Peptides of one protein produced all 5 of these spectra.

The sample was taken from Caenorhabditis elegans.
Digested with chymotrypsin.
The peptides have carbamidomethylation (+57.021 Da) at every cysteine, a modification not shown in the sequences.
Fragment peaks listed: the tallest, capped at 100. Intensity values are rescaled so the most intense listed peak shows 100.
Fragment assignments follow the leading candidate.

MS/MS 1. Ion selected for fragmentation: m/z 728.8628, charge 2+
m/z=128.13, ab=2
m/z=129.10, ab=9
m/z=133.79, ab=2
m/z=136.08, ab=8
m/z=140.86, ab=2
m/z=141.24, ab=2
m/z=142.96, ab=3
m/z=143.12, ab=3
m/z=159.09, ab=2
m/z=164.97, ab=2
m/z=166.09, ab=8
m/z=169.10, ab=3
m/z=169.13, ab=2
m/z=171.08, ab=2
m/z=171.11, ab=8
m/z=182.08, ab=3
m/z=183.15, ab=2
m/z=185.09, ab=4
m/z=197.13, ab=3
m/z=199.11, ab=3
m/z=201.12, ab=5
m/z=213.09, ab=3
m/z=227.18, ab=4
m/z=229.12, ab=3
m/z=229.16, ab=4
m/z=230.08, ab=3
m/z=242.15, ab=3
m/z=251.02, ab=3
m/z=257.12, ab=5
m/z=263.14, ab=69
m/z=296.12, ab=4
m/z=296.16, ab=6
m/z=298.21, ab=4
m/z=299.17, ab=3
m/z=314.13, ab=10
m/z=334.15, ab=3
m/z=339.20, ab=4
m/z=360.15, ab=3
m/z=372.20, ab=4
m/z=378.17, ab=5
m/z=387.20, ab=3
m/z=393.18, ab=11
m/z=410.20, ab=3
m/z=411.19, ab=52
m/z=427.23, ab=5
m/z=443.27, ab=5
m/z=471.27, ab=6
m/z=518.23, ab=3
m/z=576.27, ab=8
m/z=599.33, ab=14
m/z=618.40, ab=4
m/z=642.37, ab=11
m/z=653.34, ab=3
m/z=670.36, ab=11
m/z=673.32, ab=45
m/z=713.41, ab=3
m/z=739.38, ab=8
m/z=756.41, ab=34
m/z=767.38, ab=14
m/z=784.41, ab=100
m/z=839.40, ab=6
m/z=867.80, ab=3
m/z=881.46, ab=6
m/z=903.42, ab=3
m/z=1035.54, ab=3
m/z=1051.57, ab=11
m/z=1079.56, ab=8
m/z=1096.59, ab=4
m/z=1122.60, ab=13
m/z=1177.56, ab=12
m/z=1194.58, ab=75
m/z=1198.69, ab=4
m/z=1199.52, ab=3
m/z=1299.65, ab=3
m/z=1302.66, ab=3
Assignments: {"166.09": "y1 +F", "263.14": "y2 +P", "378.17": "y3 +D", "576.27": "y5 +PT", "673.32": "y6 +P", "372.20": "b3 +RSQ", "471.27": "b4 +V", "599.33": "b5 +Q", "670.36": "b6 +A", "784.41": "b7 +N", "881.46": "b8 +P", "1079.56": "b10 +PT", "1194.58": "b11 +D", "360.15": "y3-H2O", "653.34": "b6-NH3", "767.38": "b7-NH3", "1177.56": "b11-NH3", "443.27": "a4", "642.37": "a6", "756.41": "a7", "1051.57": "a10", "171.11": "PT-CO internal", "185.09": "DP-CO internal", "199.11": "PT internal", "213.09": "DP internal", "296.12": "PTD-H2O internal", "296.16": "PPT internal", "299.17": "VQA internal", "314.13": "PTD internal", "410.20": "NPPT internal", "411.19": "PPTD internal", "427.23": "QVQA internal"}
Putative peptide: RSQVQANPPTDPF
ID confidence: 0.99

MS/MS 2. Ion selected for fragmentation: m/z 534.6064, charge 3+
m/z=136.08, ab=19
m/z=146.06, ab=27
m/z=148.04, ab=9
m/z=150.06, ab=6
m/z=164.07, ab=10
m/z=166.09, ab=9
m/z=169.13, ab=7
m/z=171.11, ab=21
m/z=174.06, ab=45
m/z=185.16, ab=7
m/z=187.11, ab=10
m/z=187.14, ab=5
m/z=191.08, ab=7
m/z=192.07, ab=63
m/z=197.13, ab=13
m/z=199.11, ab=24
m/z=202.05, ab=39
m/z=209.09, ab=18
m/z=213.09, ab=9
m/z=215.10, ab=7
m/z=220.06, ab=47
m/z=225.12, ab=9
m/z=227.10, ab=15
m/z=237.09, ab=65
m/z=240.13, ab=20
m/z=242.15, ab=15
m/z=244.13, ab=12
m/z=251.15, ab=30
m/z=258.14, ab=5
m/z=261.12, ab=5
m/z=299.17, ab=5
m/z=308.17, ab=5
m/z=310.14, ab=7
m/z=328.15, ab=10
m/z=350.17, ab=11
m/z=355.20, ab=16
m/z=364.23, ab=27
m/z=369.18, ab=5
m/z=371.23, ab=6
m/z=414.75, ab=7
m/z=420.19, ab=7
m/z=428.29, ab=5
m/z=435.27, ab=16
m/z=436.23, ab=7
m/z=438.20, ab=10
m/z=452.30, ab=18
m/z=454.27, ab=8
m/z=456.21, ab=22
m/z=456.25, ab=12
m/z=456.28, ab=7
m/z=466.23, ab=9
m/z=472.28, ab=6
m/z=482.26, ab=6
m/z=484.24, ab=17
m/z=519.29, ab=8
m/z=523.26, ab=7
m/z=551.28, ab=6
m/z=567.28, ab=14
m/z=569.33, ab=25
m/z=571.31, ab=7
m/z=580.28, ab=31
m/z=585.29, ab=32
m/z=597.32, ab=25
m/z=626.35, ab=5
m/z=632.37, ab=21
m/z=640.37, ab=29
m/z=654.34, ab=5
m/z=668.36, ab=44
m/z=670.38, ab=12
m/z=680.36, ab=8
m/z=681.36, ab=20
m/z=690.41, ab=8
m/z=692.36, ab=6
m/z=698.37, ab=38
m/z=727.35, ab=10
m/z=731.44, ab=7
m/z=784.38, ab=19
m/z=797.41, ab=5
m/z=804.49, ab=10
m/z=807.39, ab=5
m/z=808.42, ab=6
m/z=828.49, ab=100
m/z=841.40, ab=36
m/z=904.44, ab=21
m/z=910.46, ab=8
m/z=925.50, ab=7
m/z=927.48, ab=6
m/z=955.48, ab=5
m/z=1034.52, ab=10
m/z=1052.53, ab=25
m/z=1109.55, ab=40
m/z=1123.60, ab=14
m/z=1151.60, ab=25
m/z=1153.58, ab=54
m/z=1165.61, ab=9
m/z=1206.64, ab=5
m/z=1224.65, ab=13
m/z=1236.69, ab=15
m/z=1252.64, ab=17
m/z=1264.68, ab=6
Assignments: {"237.09": "y1 +W[Dioxidation]", "350.17": "y2 +L", "692.36": "y5 +KDV", "807.39": "y6 +D", "904.44": "y7 +P", "199.11": "b2 +TP", "328.15": "b3 +E", "456.25": "b4 +K", "585.29": "b5 +E", "698.37": "b6 +L", "910.46": "b8 +PD", "1153.58": "b10 +KD", "1252.64": "b11 +V", "310.14": "b3-H2O", "567.28": "b5-H2O", "680.36": "b6-H2O", "171.11": "a2", "670.38": "a6", "1224.65": "a11", "355.20": "PEK internal", "371.23": "KEL internal", "454.27": "LPDK internal", "456.21": "PDKD internal", "456.28": "KDVL internal", "484.24": "PEKE internal", "597.32": "PEKEL internal", "668.36": "PDKDVL internal"}
Putative peptide: TPEKELPDKDVLW[Dioxidation]
ID confidence: 0.90

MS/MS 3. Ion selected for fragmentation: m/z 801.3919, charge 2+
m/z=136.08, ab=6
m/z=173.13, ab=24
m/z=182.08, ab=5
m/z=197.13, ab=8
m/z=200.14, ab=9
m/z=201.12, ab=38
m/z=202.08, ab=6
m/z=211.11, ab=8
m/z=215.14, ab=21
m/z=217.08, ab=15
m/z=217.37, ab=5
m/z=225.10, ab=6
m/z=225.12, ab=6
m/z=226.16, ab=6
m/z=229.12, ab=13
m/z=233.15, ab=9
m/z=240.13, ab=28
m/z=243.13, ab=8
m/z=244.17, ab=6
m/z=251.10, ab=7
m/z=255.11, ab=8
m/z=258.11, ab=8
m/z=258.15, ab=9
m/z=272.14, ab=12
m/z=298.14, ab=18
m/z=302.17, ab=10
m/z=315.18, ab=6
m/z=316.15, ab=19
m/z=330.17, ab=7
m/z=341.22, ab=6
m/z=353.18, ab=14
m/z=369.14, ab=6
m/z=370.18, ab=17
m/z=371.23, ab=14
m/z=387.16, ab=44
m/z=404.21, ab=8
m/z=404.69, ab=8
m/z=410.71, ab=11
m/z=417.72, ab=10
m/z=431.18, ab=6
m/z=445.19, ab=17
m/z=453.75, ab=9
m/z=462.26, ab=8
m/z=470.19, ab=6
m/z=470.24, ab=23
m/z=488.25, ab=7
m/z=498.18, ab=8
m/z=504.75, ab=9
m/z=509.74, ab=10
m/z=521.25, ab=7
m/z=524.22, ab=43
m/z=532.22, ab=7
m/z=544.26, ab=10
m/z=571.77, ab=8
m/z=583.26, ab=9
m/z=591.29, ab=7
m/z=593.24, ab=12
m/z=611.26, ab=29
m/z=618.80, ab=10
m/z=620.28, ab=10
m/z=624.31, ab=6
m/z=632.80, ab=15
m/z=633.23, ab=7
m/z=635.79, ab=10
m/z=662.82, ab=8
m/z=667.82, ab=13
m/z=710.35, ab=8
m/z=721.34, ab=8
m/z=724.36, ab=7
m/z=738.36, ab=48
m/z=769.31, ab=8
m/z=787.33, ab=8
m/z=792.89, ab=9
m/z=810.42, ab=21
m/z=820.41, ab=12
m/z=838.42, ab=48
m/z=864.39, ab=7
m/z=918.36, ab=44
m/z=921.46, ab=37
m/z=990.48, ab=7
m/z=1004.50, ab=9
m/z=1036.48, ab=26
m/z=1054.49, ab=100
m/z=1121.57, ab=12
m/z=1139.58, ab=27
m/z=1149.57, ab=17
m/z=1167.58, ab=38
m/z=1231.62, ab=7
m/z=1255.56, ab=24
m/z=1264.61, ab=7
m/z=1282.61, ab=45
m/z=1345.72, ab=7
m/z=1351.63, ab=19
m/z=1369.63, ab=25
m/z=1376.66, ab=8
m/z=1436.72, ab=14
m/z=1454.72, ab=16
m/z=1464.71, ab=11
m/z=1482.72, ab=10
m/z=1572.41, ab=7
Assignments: {"233.15": "y2 +LT", "272.14": "b2 +DR", "387.16": "b3 +D", "524.22": "b4 +H", "611.26": "b5 +S", "838.42": "b7 +KV", "470.24": "b8^2+ +T", "1054.49": "b9 +D", "1167.58": "b10 +I", "1282.61": "b11 +D", "1369.63": "b12 +S", "1482.72": "b13 +L", "215.14": "y2-H2O", "302.17": "y3-H2O", "255.11": "b2-NH3", "593.24": "b5-H2O", "721.34": "b6-H2O", "820.41": "b7-H2O", "410.71": "b7-H2O^2+", "921.46": "b8-H2O", "1036.48": "b9-H2O", "1149.57": "b10-H2O", "632.80": "b11-H2O^2+", "1351.63": "b12-H2O", "1464.71": "b13-H2O", "583.26": "a5", "810.42": "a7", "1139.58": "a10", "1454.72": "a13", "173.13": "VT-CO internal", "201.12": "VT internal", "217.08": "TD internal", "225.10": "HS internal", "229.12": "DI internal", "298.14": "VTD-H2O internal", "316.15": "VTD internal", "330.17": "TDI internal", "431.18": "DIDS internal", "445.19": "TDID internal"}
Putative peptide: DRDHSKVTDIDSLT
ID confidence: 0.99

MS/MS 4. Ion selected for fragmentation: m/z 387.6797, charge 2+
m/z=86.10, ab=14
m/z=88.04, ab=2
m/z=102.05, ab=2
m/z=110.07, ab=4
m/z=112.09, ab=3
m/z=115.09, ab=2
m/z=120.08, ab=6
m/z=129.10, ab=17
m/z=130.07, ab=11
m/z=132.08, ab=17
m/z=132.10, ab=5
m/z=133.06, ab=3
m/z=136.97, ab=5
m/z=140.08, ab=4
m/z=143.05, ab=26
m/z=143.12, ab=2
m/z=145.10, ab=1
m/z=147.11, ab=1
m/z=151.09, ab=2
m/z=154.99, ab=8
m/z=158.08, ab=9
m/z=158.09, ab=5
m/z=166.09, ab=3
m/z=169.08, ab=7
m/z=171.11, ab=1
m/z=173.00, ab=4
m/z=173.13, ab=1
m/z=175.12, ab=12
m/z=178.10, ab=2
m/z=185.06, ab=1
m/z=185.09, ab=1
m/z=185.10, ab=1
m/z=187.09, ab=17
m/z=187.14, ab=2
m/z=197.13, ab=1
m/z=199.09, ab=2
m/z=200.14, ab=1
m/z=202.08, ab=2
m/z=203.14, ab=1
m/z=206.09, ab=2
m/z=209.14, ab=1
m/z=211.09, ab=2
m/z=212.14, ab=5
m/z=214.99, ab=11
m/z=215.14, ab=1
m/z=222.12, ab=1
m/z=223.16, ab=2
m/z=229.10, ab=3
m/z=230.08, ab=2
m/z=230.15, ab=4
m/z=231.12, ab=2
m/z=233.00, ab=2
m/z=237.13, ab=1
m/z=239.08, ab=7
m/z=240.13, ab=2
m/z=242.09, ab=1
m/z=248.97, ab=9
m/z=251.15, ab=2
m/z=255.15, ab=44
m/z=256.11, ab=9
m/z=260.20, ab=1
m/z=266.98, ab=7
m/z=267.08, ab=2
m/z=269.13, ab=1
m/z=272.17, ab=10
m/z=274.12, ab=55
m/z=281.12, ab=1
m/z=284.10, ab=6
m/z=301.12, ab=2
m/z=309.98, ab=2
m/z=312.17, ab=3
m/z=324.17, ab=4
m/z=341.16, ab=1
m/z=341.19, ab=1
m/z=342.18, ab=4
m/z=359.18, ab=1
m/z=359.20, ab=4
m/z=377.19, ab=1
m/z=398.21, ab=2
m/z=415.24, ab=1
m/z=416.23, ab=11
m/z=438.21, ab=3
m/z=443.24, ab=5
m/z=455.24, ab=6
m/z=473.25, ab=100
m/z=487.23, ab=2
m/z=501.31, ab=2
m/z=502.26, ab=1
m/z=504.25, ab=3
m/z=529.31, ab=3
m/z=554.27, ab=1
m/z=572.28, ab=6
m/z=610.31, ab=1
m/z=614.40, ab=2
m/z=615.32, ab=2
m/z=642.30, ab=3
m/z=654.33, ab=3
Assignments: {"175.12": "y1 +R", "272.17": "y2 +P", "359.20": "y3 +S", "416.23": "y4 +G", "473.25": "y5 +G", "158.09": "y1-NH3", "255.15": "y2-NH3", "341.19": "y3-H2O", "342.18": "y3-NH3", "398.21": "y4-H2O", "455.24": "y5-H2O", "642.30": "y6-NH3", "284.10": "b2-H2O", "88.04": "a1", "274.12": "a2", "185.09": "SP internal", "202.08": "GGS internal", "112.09": "Imm-R-NH3"}
Putative peptide: DWGGSPR
ID confidence: 0.99

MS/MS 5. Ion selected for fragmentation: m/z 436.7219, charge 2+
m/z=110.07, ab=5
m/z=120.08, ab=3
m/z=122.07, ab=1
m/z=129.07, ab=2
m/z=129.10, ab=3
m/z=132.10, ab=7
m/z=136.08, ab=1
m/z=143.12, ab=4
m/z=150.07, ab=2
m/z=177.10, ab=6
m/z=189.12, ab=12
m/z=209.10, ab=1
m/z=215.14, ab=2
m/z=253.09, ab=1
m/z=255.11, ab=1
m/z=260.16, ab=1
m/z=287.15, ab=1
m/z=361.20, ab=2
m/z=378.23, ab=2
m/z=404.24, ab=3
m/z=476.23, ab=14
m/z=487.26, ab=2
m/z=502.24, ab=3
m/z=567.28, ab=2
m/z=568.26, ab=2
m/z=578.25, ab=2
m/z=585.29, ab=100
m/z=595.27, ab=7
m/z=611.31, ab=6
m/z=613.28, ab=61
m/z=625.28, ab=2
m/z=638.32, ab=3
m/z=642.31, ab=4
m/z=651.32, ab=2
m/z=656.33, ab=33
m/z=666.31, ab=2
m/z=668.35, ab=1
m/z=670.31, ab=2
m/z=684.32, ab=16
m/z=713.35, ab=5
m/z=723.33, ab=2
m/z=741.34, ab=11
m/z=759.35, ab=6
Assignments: {"132.10": "y1 +L", "189.12": "y2 +G", "260.16": "y3 +A", "668.35": "y6 +RDH", "361.20": "b3 +GFR", "476.23": "b4 +D", "613.28": "b5 +H", "684.32": "b6 +A", "741.34": "b7 +G", "651.32": "y6-NH3", "595.27": "b5-H2O", "666.31": "b6-H2O", "723.33": "b7-H2O", "177.10": "a2", "585.29": "a5", "656.33": "a6", "713.35": "a7", "129.07": "AG internal", "209.10": "HA internal", "253.09": "DH internal", "110.07": "Imm-H", "120.08": "Imm-F"}
Putative peptide: GFRDHAGL
ID confidence: 0.99

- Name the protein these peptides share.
  Putative phospholipase B-like 3 (Y54F10AM.8, Q9BL07).

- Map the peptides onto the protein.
  RSQVQANPPTDPF (152-164), TPEKELPDKDVLW (368-380), DWGGSPR (432-438), DRDHSKVTDIDSLT (443-456), GFRDHAGL (504-511).

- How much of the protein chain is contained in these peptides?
  Of 581 residues, they cover 55 (9%).